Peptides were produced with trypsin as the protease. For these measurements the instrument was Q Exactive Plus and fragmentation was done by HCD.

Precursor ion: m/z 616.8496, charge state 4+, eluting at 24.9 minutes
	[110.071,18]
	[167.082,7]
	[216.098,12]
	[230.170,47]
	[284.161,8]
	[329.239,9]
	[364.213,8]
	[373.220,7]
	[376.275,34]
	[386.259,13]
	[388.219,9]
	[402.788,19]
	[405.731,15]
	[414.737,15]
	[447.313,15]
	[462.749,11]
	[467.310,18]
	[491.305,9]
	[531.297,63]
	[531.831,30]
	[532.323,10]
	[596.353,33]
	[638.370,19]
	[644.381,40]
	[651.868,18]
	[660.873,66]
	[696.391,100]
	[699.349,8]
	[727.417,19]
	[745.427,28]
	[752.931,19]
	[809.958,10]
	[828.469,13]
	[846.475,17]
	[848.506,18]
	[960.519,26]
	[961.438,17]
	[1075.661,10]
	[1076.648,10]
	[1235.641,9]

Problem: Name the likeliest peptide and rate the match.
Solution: (tmt)-VSDLTTNLAEEEEK(tmt)AK(tmt) (prob. 0.99)

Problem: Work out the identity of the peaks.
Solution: 376.275 -> y1, 447.313 -> y2, 402.788 -> y3(2+), 467.310 -> y4(2+), 531.831 -> y5(2+), 596.353 -> y6(2+), 660.873 -> y7(2+), 696.391 -> y8(2+), 752.931 -> y9(2+), 809.958 -> y10(2+), 329.239 -> b1, 531.297 -> b3, 644.381 -> b4, 745.427 -> b5, 846.475 -> b6, 960.519 -> b7, 651.868 -> y7-H2O(2+), 727.417 -> b5-H2O, 828.469 -> b6-H2O, 216.098 -> internal TN, 230.170 -> intact tag

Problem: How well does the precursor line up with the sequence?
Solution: Expected m/z 616.8492; deviation +0.7 ppm.

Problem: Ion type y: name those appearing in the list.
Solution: y1, y2, y3, y4, y5, y6, y7, y8, y9 and y10.

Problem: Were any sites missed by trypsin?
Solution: Missed cleavage count: 1; located after K14.